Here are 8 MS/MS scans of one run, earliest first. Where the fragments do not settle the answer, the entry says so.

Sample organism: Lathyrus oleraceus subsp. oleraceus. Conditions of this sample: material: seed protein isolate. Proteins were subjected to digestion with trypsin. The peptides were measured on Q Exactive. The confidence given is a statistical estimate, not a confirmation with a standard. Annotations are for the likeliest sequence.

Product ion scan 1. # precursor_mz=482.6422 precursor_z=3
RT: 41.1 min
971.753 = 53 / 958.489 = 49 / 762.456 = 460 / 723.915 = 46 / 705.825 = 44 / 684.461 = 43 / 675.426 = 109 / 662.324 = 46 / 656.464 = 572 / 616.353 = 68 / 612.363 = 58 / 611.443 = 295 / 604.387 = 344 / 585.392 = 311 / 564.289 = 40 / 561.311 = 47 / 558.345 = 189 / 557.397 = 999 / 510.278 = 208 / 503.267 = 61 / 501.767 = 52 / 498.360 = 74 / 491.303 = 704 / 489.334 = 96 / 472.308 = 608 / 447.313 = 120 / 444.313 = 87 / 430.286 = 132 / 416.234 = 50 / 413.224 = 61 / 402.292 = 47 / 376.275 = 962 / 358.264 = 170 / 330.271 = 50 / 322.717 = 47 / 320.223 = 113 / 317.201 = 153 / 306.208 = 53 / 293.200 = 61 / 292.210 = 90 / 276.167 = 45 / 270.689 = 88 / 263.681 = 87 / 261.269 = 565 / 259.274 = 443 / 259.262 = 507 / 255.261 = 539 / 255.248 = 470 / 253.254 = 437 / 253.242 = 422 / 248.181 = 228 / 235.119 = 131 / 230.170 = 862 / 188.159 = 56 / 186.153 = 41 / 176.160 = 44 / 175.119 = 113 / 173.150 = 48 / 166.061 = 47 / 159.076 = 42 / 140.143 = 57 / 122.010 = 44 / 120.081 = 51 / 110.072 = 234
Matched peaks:
| m/z | ion |
|---|---|
| 230.170 | tag ion |
| 293.200 | b3²⁺ |
| 330.271 | a1 |
| 358.264 | y1-H2O |
| 376.275 | y1 |
| 444.313 | a2 |
| 472.308 | b2 |
| 491.303 | y2 |
| 557.397 | a3 |
| 585.392 | b3 |
| 604.387 | y3 |
| 656.464 | a4 |
| 675.426 | y4 |
| 684.461 | b4 |
| 762.456 | y5 |
Shortlist: {"K[+229.1629]NIVSALDK[+229.1629]": "probable, 90%", "[+229.1629]-KNIVSALDK[+229.1629]": "unlikely, 5%"}
Neutral mass: 1444.905 Da
Order not fixed by the main ion series: K1-N2

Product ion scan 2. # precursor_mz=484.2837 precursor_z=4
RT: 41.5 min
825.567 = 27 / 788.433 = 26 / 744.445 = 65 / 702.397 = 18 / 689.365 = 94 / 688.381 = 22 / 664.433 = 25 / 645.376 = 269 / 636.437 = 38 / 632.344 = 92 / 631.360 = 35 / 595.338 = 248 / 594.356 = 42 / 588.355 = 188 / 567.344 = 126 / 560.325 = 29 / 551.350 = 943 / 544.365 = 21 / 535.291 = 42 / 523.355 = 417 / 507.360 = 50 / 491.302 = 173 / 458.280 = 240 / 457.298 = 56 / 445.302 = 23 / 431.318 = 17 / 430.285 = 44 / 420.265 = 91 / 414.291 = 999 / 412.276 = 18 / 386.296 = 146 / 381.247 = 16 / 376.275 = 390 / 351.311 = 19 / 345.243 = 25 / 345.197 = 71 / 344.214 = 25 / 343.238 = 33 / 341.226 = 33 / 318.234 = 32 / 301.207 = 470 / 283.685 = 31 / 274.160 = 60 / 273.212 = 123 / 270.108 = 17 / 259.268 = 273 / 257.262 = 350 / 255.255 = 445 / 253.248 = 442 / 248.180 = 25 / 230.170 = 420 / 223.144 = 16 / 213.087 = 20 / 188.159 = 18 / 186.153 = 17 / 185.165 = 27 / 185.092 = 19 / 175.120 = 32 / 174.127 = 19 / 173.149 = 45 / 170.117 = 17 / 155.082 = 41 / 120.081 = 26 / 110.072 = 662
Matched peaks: none made
Shortlist: not identified
Neutral mass: 1933.106 Da

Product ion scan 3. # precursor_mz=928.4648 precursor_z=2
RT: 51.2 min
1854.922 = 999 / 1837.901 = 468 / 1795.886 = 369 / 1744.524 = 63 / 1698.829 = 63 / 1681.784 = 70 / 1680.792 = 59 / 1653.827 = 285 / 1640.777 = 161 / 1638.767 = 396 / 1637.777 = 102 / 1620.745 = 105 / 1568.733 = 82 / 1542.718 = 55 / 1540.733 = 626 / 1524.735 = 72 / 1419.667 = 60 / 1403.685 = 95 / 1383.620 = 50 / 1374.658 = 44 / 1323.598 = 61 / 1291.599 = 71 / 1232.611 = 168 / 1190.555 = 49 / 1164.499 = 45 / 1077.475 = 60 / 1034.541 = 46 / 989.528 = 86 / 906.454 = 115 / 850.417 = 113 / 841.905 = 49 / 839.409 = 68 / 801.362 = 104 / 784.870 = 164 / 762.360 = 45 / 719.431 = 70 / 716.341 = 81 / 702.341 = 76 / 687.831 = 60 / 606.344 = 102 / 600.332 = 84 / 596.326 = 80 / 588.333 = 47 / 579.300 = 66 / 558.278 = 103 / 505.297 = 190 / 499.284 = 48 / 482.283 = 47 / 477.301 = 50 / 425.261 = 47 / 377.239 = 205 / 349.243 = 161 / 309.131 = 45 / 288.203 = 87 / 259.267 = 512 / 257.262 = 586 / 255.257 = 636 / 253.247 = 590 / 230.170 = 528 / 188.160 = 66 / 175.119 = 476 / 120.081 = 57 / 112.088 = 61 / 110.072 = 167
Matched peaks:
| m/z | ion |
|---|---|
| 110.072 | H immonium |
| 112.088 | R-NH3 immonium |
| 120.081 | F immonium |
| 175.119 | y1 |
| 230.170 | tag ion |
| 288.203 | y2 |
| 309.131 | internal-NGH |
| 349.243 | a1 |
| 377.239 | b1 |
| 425.261 | y3 |
| 477.301 | a2 |
| 482.283 | y4 |
| 505.297 | b2 |
| 579.300 | y5-NH3 |
| 588.333 | b3-H2O |
| 596.326 | y5 |
| 606.344 | b3 |
| 719.431 | b4 |
| 784.870 | b11²⁺ |
| 839.409 | y7 |
| 1374.658 | b9 |
| 1540.733 | a11 |
| 1568.733 | b11 |
Shortlist: {"[+229.1629]-FQTLFENENGHIR with a sodium ion in place of a proton (+21.982 Da); the site is not settled": "probable, 90%"}
Neutral mass: 1854.915 Da

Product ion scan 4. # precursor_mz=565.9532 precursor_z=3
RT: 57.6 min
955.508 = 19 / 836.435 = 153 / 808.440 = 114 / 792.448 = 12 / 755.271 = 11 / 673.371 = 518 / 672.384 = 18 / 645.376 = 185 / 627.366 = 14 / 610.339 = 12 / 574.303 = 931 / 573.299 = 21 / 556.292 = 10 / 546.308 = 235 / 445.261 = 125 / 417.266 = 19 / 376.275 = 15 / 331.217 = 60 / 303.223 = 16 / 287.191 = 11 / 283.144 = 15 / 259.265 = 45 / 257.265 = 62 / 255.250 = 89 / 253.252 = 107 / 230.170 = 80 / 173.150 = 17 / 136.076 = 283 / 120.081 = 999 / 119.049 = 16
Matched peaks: none made
Shortlist: no reliable match
Neutral mass: 1694.838 Da

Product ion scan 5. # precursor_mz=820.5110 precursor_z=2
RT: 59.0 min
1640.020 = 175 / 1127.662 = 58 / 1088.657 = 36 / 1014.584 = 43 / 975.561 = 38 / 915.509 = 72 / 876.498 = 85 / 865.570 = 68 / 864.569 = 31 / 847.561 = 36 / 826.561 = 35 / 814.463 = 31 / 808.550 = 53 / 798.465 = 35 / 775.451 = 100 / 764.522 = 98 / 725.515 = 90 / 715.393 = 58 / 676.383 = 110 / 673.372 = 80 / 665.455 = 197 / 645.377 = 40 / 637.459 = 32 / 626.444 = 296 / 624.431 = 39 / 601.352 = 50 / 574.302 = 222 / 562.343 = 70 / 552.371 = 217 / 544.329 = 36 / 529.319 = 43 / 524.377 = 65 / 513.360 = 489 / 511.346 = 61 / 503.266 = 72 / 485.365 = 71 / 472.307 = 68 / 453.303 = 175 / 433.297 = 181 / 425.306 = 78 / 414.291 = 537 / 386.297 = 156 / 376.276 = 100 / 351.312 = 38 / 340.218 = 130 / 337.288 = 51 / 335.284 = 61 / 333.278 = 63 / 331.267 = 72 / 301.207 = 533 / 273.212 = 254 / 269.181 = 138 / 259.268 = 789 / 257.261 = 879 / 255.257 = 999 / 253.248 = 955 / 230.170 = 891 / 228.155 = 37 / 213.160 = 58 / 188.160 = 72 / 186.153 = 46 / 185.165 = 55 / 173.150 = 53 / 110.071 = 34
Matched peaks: none made
Shortlist: not identified
Neutral mass: 1639.007 Da

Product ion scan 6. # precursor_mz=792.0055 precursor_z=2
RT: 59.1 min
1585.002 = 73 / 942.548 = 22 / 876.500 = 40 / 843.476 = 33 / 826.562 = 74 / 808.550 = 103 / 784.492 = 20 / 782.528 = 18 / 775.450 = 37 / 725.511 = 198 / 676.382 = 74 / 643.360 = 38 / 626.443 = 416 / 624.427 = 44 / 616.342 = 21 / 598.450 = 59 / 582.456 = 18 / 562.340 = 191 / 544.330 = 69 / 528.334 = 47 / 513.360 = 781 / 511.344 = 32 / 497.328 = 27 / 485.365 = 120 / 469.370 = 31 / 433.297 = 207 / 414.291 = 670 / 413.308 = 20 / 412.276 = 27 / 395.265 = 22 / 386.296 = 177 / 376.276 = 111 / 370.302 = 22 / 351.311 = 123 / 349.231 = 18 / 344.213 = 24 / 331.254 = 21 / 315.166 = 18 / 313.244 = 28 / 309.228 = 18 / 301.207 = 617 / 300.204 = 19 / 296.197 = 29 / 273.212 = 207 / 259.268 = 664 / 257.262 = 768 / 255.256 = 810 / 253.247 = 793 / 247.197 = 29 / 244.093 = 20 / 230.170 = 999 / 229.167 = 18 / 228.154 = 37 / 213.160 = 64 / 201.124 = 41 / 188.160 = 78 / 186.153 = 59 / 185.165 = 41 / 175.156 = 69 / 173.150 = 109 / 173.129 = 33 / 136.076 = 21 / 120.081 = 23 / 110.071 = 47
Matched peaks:
| m/z | ion |
|---|---|
| 185.165 | internal-IV-CO |
| 213.160 | internal-IV |
| 230.170 | tag ion |
| 244.093 | internal-NE |
| 273.212 | a1 |
| 296.197 | internal-IVT[-18.0106] |
| 301.207 | b1 |
| 376.276 | y1 |
| 386.296 | a2 |
| 395.265 | internal-VIVT[-18.0106] |
| 414.291 | b2 |
| 433.297 | y2 |
| 485.365 | a3 |
| 513.360 | b3 |
| 544.330 | y3-H2O |
| 562.340 | y3 |
| 598.450 | a4 |
| 626.443 | b4 |
| 676.382 | y4 |
| 725.511 | b5 |
| 775.450 | y5 |
| 808.550 | b6 |
Shortlist: {"[+229.1629]-AIVIVT[-18.0106]VNEGK[+229.1629]": "probable, 90%"}
Neutral mass: 1581.996 Da
Order not fixed by the main ion series: none

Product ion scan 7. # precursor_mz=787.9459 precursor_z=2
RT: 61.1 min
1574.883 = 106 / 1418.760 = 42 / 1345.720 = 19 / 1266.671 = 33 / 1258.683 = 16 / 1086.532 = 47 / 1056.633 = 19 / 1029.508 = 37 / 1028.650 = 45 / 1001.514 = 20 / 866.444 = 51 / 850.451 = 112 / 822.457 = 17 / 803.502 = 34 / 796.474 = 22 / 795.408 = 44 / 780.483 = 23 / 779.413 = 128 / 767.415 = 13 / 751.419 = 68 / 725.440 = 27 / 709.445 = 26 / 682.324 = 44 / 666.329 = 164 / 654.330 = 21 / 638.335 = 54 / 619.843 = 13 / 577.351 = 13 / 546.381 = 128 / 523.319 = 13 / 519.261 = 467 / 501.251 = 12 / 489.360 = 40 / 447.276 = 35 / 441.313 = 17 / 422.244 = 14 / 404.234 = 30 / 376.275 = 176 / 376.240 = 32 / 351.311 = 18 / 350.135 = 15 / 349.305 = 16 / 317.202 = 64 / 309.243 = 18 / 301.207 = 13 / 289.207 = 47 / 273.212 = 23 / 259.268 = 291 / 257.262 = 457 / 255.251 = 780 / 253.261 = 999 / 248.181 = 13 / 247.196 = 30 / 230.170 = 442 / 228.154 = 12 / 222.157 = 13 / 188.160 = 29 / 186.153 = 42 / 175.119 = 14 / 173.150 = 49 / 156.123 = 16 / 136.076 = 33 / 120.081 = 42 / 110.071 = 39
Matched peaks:
| m/z | ion |
|---|---|
| 120.081 | F immonium |
| 136.076 | Y immonium |
| 230.170 | tag ion |
| 289.207 | a1 |
| 317.202 | b1 |
| 350.135 | internal-SDF |
| 376.240 | a2 |
| 376.275 | y1 |
| 404.234 | b2 |
| 489.360 | y2 |
| 501.251 | b3-H2O |
| 519.261 | b3 |
| 546.381 | y3 |
| 638.335 | a4 |
| 666.329 | b4 |
| 709.445 | y4 |
| 751.419 | a5 |
| 779.413 | b5 |
| 796.474 | y5 |
| 866.444 | b6 |
| 1001.514 | a7 |
| 1029.508 | b7 |
| 1056.633 | y7 |
| 1086.532 | b8 |
| 1258.683 | y9 |
| 1574.883 | precursor |
Shortlist: {"[+229.1629]-SSDFLSYGLK[+229.1629]": "likely, 75%"}
Neutral mass: 1573.877 Da

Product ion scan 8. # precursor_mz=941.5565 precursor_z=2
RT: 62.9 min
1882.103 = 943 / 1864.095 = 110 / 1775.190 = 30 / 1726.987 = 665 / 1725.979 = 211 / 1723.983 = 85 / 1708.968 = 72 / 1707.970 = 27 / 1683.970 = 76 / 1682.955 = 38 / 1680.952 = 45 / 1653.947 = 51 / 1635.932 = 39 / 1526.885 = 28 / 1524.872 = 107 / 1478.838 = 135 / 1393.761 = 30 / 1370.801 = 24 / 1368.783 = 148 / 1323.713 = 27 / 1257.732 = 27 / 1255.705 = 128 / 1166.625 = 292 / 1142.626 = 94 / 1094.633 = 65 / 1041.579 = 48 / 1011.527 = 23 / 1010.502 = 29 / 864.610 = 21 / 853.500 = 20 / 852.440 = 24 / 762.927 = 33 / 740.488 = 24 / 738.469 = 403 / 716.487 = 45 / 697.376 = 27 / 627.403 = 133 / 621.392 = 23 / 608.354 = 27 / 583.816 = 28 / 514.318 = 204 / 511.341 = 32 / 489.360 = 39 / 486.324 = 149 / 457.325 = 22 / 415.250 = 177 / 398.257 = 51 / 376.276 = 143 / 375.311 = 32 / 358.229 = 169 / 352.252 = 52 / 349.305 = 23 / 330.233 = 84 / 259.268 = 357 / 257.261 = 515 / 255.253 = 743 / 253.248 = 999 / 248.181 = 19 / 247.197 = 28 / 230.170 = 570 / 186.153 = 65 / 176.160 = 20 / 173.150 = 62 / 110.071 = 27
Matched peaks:
| m/z | ion |
|---|---|
| 230.170 | tag ion |
| 330.233 | a1 |
| 358.229 | b1 |
| 376.276 | y1 |
| 415.250 | b2 |
| 486.324 | a3 |
| 489.360 | y2 |
| 514.318 | b3 |
| 627.403 | b4 |
| 716.487 | y4 |
| 740.488 | b5 |
| 853.500 | y5 |
| 1041.579 | y7 |
| 1142.626 | y8 |
| 1166.625 | b9 |
| 1255.705 | y9 |
| 1368.783 | y10 |
| 1393.761 | b11 |
| 1524.872 | y12 |
| 1882.103 | precursor |
Shortlist: {"[+229.1629]-QGVILTSTDLNIK[+229.1629] + a sodium ion in place of a proton (+21.982 Da) (site open)": "probable, 90%"}
Neutral mass: 1881.098 Da